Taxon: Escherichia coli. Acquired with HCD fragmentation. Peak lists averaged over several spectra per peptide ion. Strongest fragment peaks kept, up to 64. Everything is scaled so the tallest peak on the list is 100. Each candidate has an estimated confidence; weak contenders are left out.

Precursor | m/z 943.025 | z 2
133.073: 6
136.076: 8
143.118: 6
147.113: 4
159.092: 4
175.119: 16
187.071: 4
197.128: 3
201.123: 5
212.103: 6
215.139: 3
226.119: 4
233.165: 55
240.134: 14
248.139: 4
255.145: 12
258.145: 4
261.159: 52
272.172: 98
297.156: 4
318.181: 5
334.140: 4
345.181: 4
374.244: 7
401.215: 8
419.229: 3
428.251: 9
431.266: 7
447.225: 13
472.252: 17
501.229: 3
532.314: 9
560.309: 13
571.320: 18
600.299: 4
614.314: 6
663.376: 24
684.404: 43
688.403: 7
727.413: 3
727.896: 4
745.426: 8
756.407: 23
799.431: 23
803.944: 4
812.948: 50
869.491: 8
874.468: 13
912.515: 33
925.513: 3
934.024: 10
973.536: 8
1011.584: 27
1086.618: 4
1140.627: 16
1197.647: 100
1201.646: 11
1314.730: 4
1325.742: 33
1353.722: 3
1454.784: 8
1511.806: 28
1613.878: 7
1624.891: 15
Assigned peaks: [(175.119, "y1"), (187.071, "internal GE"), (233.165, "a2"), (240.134, "internal EK-H2O"), (255.145, "y2-NH3"), (258.145, "internal EK"), (261.159, "b2"), (272.172, "y2"), (374.244, "b3"), (401.215, "y3"), (428.251, "internal LGEK"), (431.266, "b4"), (472.252, "y4"), (532.314, "a5"), (560.309, "b5"), (571.320, "y5"), (663.376, "y12++"), (684.404, "y6"), (688.403, "b6"), (727.413, "b7-H2O"), (727.896, "y13++"), (745.426, "b7"), (756.407, "y14++"), (799.431, "y7"), (803.944, "y15-H2O++"), (812.948, "y15++"), (869.491, "y16++"), (874.468, "b8"), (912.515, "y8"), (934.024, "p-H2O++"), (973.536, "b9"), (1011.584, "y9"), (1086.618, "b10"), (1140.627, "y10"), (1197.647, "y11"), (1201.646, "b11"), (1314.730, "b12"), (1325.742, "y12"), (1454.784, "y13"), (1511.806, "y14"), (1613.878, "b15"), (1624.891, "y15")]
Peptide candidates:
1) FILGEKGEVLDIVAEPR (99%)
PTMs: none; Chemical formula: C86H141N21O26; Calculated monoisotopic mass: 1884.0357 Da; Organism: Escherichia coli; Stretches of unproven order: none